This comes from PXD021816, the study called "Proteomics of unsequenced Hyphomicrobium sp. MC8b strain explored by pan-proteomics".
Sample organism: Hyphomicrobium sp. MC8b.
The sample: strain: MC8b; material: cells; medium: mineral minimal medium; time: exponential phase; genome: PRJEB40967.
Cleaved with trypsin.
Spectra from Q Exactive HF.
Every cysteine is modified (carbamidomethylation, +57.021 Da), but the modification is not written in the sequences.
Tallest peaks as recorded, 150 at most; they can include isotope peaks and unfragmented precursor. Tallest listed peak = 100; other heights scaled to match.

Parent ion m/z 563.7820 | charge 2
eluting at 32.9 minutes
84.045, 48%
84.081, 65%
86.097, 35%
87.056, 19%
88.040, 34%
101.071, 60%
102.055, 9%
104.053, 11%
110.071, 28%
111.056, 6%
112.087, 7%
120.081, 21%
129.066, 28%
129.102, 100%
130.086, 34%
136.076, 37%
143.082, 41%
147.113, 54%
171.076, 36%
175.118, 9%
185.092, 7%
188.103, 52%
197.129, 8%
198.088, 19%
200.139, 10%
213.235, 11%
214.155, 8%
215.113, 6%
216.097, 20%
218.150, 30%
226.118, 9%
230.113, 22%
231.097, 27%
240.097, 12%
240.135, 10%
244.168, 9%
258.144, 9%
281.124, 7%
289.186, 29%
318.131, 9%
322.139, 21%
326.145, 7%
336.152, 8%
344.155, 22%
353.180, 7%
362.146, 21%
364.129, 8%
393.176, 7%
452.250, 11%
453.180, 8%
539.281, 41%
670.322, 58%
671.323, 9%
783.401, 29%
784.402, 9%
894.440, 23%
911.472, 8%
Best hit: NTQIMSYAAK
How sure: 99%
Competing matches: -
Molecular formula: C48H79N13O16S
Precursor error: +0.5 ppm
Cleavages seen: 8 of 9
Neutral mass: 1125.549 Da
Order not shown by the fragments: N1-T2
Assigned peaks: 147.113 (y1), 218.150 (y2), 289.186 (y3), 452.250 (y4), 539.281 (y5), 670.322 (y6), 783.401 (y7), 911.472 (y8), 216.097 (b2), 344.155 (b3), 129.102 (y1-H2O), 130.086 (y1-NH3), 200.139 (y2-H2O), 894.440 (y8-NH3), 198.088 (b2-H2O), 326.145 (b3-H2O), 87.056 (a1), 188.103 (a2), 143.082 (AA internal), 230.113 (TQ internal), 322.139 (SYA internal), 393.176 (SYAA internal), 453.180 (MSYA internal), 84.045 (immonium Q-NH3), 84.081 (immonium K-NH3), 86.097 (immonium L/I), 101.071 (immonium Q), 104.053 (immonium M), 136.076 (immonium Y), 671.323 (y6 isotope), 784.402 (y7 isotope)